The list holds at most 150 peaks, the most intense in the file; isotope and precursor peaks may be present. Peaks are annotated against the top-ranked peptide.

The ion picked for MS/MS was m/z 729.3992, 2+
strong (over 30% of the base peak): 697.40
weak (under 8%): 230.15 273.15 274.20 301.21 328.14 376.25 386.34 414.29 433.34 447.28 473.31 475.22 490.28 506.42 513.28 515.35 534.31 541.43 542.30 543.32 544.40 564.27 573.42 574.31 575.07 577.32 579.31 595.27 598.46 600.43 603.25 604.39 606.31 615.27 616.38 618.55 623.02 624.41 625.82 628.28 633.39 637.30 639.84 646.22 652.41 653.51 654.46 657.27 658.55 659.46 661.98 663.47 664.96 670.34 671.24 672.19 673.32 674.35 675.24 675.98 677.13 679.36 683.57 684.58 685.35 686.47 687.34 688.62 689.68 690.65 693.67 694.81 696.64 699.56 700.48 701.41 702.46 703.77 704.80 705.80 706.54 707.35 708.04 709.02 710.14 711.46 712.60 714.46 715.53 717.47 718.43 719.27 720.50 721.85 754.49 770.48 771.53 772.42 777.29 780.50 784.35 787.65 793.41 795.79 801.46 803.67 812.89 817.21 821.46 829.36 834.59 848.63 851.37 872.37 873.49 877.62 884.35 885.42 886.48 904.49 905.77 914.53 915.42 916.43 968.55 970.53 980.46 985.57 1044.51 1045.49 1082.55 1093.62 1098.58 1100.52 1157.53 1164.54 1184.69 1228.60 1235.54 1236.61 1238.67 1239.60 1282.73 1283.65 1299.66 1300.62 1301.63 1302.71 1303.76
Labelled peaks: 720.50 [precursor-H2O++] | 543.32 [b3]
Candidate: (tmt)-AIEMFM(ox)NK(tmt)
Confidence in the match: 0.90
PTMs: a TMT 6/10/11-plex tag on the N-terminus, oxidation on M6 and a TMT 6/10/11-plex tag on K8; Molecular formula: C59[13C]8H110N12[15N]2O17S2; Calculated mass: 1456.7824 Da; Precursor error: +1.0 ppm; Explained intensity: 4%; Backbone bonds with an ion: 1 of 7; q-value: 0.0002; Species: Homo sapiens; Residues whose order the peaks leave open: A1-E3, M4-K8

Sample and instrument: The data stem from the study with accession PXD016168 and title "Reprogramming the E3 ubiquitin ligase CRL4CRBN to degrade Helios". The sample material stems from Homo sapiens. Conditions of this sample: run type: fraction series; strain: Jurkat; material: cells; health: T-cell acute lymphoblastic leukemia cell line; time: 4 hours; tmt channels: vehicle (DMSO) x3, ALV1 1 µM, ALV2 1 µM; fraction: 4. Enzyme: trypsin. Instrument: Orbitrap Fusion Lumos, CID. MS2 resolution: low (0.5 m/z tolerance).